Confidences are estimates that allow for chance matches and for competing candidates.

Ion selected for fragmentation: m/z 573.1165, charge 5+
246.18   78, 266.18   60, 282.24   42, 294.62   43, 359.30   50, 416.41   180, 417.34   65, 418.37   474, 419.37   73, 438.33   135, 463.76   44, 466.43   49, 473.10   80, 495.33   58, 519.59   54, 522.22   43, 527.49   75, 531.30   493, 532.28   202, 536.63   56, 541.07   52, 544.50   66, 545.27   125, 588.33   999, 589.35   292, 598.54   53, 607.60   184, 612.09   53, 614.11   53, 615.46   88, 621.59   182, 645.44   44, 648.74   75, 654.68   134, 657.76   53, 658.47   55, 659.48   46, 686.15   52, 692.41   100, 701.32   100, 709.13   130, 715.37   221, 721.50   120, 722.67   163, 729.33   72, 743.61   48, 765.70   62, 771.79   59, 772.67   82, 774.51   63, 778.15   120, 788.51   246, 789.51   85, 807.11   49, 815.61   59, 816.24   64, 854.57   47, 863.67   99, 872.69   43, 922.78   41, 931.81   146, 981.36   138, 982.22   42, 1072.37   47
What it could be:
1. (+304.21)-ILGADTSVDLEETGRVLSIGDGIAR | 0.99
Calculated mass: 2860.5449 Da
Error: +0.4 ppm
Backbone bonds with an ion: 12 of 24
Order not shown by the fragments: L2-T6, S7-E11, E12-T13, G14-R15, G20-D21, A24-R25
Matched peaks:
246.18,y2
359.30,y3
416.41,y4
417.34,y4 13C
418.37,b1
419.37,b1 13C
438.33,b6++
531.30,y5 or b2
588.33,y6
589.35,y6 13C
607.60,y12++
701.32,y7
722.67,y14++
778.15,y15-H2O++ or y23+++
788.51,y8
789.51,y8 13C
931.81,b15++
981.36,b16++

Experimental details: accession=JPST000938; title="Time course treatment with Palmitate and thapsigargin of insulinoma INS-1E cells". In terms of species, the sample is from Rattus rattus. The sample: material: INS-1E insulinoma cells; strain: INS-1E. The proteins underwent trypsin digestion. The instrument was LTQ Orbitrap Velos, and the fragmentation method was CID. Fragment m/z values are accurate only to about 0.5.